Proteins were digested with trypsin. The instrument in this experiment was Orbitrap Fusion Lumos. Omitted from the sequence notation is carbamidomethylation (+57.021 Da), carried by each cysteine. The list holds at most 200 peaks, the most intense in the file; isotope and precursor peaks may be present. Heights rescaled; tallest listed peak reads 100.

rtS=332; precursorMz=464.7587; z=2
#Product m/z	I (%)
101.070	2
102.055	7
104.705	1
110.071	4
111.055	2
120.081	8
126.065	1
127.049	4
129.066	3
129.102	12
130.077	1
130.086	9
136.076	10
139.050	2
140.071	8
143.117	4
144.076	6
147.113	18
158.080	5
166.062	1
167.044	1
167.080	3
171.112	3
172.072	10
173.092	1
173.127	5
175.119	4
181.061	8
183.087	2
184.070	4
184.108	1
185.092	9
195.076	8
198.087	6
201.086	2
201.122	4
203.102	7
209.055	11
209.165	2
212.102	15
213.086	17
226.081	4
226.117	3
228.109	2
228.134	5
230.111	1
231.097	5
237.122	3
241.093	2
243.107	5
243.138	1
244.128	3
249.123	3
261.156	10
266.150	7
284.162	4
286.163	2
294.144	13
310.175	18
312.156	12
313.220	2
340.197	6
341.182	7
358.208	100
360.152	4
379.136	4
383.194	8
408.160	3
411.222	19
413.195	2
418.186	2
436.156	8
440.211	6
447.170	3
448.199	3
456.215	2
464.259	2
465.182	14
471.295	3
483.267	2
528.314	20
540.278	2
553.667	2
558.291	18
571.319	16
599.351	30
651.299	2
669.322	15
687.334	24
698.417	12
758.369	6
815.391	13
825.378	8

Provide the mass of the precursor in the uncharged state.
M = (m/z − 1.00728) × 2 = 927.503 Da.

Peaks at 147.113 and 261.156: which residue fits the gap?
Gap: 114.043 | Match: asparagine (N) | Residue mass: 114.043

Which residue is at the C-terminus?
Lysine, K.

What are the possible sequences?
1) ETVAGIPNK: 99%

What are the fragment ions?
101.07 internal AG-CO, 102.06 a1, 129.07 internal AG, 129.10 y1-H2O, 130.09 y1-NH3, 143.12 internal VA-CO, 147.11 y1, 171.11 internal VA, 173.13 internal TV-CO, 184.11 internal PN-CO, 201.12 internal TV, 203.10 a2, 212.10 internal PN, 213.09 b2-H2O, 228.13 internal VAG, 231.10 b2, 244.13 y2-NH3, 261.16 y2, 312.16 b3-H2O, 340.20 y3-H2O, 341.18 y3-NH3, 358.21 y3, 383.19 b4-H2O, 440.21 b5-H2O, 471.30 y4, 528.31 y5, 599.35 y6, 698.42 y7

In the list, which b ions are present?
b2.